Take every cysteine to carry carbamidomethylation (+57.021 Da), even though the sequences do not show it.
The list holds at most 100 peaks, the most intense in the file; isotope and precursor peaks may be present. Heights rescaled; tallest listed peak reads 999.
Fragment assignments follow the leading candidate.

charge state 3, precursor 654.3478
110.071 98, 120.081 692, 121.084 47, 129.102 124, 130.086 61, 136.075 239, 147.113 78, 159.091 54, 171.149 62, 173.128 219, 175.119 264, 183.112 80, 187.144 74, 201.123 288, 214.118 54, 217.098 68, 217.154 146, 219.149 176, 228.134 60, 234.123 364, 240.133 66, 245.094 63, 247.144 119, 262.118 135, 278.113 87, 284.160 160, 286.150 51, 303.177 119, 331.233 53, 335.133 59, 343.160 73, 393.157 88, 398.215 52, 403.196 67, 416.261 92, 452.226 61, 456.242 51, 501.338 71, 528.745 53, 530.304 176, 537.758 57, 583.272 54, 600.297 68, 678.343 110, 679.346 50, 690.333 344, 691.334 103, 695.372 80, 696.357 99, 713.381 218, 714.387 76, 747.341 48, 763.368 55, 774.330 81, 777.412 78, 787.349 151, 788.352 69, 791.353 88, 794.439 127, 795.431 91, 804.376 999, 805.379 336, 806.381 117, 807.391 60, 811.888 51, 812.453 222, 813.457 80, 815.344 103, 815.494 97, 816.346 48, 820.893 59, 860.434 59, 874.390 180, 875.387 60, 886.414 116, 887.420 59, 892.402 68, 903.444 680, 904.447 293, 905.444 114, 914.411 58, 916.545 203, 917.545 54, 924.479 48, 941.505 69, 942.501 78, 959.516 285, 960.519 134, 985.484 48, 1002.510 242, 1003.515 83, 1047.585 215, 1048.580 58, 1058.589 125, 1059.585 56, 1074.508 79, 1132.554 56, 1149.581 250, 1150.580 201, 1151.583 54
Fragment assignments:
- 120.081: imm(F)
- 121.084: imm(F) isotope
- 175.119: y1
- 214.118: int(VN)
- 219.149: int(VF-28)
- 228.134: int(NL)
- 240.133: b2-18
- 247.144: int(VF)
- 286.150: y2-17
- 303.177: y2
- 343.160: int(LDN)
- 398.215: b7-17^2+
- 416.261: y3
- 452.226: y7^2+
- 456.242: int(LDNL)
- 530.304: y4
- 583.272: b5-17
- 600.297: b5
- 690.333: y5
- 691.334: y5 isotope
- 695.372: b6-18
- 696.357: b6-17
- 713.381: b6
- 714.387: b6 isotope
- 787.349: y6-17
- 788.352: y6-17 isotope
- 794.439: b7-18
- 795.431: b7-17
- 804.376: y6
- 805.379: y6 isotope
- 806.381: y6 2nd isotope
- 807.391: y6 3rd isotope
- 812.453: b7
- 813.457: b7 isotope
- 886.414: y7-17
- 887.420: y7-17 isotope
- 903.444: y7
- 904.447: y7 isotope
- 905.444: y7 2nd isotope
- 941.505: b8-18
- 942.501: b8-18 isotope
- 959.516: b8
- 960.519: b8 isotope
- 985.484: y8-17
- 1002.510: y8
- 1003.515: y8 isotope
- 1058.589: b9
- 1059.585: b9 isotope
- 1132.554: y9-17
- 1149.581: y9
- 1150.580: y9 isotope
- 1151.583: y9 2nd isotope
Possible peptides:
1) EKLDNLVFVVNCNLQR 99%
Modified residues: only the fixed ones | Theoretical neutral mass: 1960.0200 Da | Mass error: +0.8 ppm | Share of listed intensity explained: 64% | Backbone bonds with an ion: 11 of 15 | Order not fixed by the main ion series: E1-N5

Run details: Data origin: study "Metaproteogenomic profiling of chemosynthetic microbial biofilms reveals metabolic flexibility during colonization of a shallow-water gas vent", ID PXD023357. Sample conditions: organism: microbial mat metagenome (Epsilon- and Gammaproteobacteria); material: filamentous microbial biofilm; setting: shallow-water marine gas vent, about 3 m depth; extract: total protein, Laemmli buffer and urea, in-gel trypsin digest; method: label-free nanoLC-MS/MS, C18, Q Exactive HF, data-dependent acquisition. Peptides were generated by digestion with trypsin.